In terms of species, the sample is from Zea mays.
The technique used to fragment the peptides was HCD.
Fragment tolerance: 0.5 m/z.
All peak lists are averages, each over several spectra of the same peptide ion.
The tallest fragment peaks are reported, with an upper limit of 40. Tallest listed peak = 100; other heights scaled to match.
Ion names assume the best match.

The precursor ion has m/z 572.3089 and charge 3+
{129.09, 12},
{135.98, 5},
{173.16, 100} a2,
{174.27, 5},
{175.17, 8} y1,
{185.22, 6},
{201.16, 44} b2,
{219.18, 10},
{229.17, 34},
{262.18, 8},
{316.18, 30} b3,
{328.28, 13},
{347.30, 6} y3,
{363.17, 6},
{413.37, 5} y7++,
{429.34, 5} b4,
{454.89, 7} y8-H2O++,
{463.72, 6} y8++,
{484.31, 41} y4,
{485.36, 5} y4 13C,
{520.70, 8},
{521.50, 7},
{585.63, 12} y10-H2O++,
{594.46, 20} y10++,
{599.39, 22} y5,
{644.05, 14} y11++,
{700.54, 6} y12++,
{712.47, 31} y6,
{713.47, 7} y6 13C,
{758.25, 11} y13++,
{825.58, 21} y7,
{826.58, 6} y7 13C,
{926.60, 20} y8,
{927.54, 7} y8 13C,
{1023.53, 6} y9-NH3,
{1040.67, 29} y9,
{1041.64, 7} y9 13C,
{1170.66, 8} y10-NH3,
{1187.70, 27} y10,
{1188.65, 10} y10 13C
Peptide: SIDLVFNTLLDHATR
How sure: secure
Also possible: n/a
Modified residues: none; Elemental formula: C76H123N21O24; Monoisotopic mass: 1713.9050 Da; Share of listed intensity explained: 82%